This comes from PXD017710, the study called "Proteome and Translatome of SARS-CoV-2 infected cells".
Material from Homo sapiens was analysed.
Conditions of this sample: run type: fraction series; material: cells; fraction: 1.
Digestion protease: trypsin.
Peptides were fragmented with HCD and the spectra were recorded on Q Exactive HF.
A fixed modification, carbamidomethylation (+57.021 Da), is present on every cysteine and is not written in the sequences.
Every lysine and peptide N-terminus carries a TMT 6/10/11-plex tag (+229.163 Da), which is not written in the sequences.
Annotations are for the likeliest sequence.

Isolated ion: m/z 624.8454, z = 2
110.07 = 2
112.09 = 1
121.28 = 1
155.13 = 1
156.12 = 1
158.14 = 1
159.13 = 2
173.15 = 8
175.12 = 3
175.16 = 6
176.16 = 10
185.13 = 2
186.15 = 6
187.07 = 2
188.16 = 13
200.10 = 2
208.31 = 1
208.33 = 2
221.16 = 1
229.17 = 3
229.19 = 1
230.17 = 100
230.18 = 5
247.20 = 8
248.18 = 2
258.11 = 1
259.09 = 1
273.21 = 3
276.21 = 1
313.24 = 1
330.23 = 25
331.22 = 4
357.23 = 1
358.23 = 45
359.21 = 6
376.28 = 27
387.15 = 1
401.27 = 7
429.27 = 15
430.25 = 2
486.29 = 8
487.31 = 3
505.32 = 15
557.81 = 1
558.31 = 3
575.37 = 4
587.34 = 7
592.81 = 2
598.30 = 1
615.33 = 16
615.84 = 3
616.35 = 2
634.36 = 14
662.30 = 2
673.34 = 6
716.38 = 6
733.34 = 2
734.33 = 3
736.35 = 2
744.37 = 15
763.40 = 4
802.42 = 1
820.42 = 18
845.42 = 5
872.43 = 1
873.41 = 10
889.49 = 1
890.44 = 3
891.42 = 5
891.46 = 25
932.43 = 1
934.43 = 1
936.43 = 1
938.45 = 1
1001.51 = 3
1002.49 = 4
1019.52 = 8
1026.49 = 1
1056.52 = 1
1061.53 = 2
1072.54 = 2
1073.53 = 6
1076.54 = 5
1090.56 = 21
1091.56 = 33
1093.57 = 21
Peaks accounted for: 376.28 (y1 +K), 505.32 (y2 +E), 634.36 (y3 +E), 763.40 (y4 +E), 820.42 (y5 +G), 891.46 (y6 +A), 358.23 (b1 +Q), 429.27 (b2 +A), 486.29 (b3 +G), 615.33 (b4 +E), 744.37 (b5 +E), 873.41 (b6 +E), 487.31 (y2-H2O), 616.35 (y3-H2O), 802.42 (y5-H2O), 598.30 (b4-NH3), 330.23 (a1), 401.27 (a2), 587.34 (a4), 716.38 (a5), 845.42 (a6), 615.84 (precursor-H2O++), 187.07 (internal GE), 258.11 (internal AGE), 259.09 (internal EE), 387.15 (internal AGEE), 230.17 (tag ion)
Peptide: QAGEEEK [0.99]
PTMs: only the fixed ones
Molecular formula: C47[13C]8H91N11[15N]2O19
From protein: ATP-binding cassette sub-family F member 1 (ABCF1, Q8NE71)
Position in protein: 51-57
Measured neutral mass: 1247.676 Da